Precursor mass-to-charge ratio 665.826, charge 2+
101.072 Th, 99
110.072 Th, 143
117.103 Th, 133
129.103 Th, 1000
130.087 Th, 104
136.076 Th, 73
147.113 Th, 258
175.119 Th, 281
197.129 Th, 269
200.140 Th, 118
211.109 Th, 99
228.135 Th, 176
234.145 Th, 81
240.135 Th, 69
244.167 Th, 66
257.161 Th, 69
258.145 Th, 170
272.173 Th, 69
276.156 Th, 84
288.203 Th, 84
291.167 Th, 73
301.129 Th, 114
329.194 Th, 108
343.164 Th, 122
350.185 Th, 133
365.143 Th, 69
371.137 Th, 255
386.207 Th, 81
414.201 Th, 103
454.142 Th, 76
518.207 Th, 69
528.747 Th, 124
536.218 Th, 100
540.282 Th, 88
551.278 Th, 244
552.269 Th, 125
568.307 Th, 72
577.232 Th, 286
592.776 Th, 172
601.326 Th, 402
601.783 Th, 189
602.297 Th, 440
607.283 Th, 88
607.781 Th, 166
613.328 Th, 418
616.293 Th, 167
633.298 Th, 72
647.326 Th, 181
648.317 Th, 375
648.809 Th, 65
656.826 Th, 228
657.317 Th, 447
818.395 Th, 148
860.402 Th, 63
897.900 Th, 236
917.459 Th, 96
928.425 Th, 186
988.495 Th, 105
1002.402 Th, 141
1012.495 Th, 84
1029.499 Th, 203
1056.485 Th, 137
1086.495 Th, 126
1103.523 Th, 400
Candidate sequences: unassigned

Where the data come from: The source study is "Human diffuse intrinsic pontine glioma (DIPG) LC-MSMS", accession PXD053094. Taxonomy: Homo sapiens. Experimental condition: material: anti-Flag immunoprecipitate from whole-cell lysate; extract: Flag affinity pull-down, SDS-PAGE gel bands. For digestion, trypsin was used. Fragmentation: HCD; instrument: Q Exactive HF.